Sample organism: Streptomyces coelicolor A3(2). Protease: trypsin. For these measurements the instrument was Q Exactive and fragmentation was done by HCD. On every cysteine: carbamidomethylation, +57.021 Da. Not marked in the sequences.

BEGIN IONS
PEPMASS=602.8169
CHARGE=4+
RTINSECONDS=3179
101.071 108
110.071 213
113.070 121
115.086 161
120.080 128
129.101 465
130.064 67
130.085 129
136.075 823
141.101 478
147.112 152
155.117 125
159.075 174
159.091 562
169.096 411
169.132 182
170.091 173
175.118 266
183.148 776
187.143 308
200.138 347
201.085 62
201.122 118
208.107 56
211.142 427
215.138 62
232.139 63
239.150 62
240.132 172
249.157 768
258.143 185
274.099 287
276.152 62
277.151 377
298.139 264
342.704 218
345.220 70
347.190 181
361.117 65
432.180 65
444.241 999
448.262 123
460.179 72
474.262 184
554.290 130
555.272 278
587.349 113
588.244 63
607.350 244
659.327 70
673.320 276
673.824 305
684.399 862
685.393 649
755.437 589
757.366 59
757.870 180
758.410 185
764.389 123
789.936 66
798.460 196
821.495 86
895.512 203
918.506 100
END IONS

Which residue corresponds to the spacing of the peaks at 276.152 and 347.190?
The step is 71.038; alanine (A) has residue mass 71.037 and matches it.

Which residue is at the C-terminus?
Lysine, symbol K.

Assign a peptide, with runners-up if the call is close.
TGDWQKFKGEPAPAPLLQPAEK - confident

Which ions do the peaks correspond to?
immonium Q (101.071), immonium F (120.080), y1-H2O (129.101), y2-NH3++ (130.064), y1-NH3 (130.085), y1 (147.112), b2 (159.075), immonium W (159.091), internal APA (240.132), y2-H2O (258.143), b3 (274.099), y2 (276.152), internal EPA (298.139), y3 (347.190), a4 (432.180), y4 (444.241), y8++ (448.262), b4 (460.179), y5-H2O (554.290), y5-NH3 (555.272), b5 (588.244), y12-H2O++ (607.350), b12++ (673.320), b12++ iso1 (673.824), y6 (685.393), b14++ (757.366), y7 (798.460), y8 (895.512)

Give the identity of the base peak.
m/z 444.241 = y4; the last 4 residues (PAEK), charge 1+.

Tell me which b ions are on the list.
b2, b3, b4, b5, b12 and b14.

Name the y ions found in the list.
y1, y2, y3, y4, y6, y7 and y8.

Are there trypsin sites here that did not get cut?
It contains 2, located after K6 and K8.